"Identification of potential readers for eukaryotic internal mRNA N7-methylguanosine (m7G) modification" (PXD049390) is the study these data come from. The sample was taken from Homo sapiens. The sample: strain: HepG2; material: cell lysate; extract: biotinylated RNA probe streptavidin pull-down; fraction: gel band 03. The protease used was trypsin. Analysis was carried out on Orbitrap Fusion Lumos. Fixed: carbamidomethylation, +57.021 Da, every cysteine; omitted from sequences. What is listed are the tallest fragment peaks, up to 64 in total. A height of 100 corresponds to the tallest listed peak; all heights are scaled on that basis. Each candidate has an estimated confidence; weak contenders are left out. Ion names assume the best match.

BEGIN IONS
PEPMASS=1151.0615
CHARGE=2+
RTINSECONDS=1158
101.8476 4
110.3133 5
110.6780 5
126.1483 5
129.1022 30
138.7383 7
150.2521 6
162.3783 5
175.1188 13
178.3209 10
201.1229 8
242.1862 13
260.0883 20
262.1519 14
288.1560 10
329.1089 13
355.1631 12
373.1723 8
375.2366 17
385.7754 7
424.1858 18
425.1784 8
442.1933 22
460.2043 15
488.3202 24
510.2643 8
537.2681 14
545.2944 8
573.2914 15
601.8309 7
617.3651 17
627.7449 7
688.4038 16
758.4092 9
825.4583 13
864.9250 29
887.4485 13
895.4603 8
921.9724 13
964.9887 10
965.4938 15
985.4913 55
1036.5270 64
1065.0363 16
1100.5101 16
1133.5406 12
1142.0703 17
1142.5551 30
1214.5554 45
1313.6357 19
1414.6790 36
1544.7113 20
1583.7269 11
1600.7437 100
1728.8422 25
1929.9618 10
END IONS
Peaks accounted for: 175.1188: y1, 262.1519: y2, 375.2366: y3, 488.3202: y4, 617.3651: y5, 688.4038: y6, 825.4583: y7, 985.4913: y8, 1100.5101: y9, 1214.5554: y10, 1313.6357: y11, 1414.6790: y12, 1600.7437: y14, 1728.8422: y15, 864.9250: y15^2, 964.9887: y17^2, 1065.0363: y19^2, 260.0883: b3, 373.1723: b4, 460.2043: b5, 573.2914: b6, 758.4092: b8, 887.4485: b9, 1583.7269: y14-17, 355.1631: b4-18, 442.1933: b5-18, 545.2944: a6, 1142.0703: prec-18^2, 1142.5551: prec-17^2, 201.1229: int. SL, 242.1862: int. LK, 288.1560: int. SLS, 965.4938: y17^2 M+1
Leading candidate: GDSLSLKGETVNDCHAEIISR - almost certain
Modifications: only the fixed ones
Mass error: +0.8 ppm
Share of listed intensity explained: 71%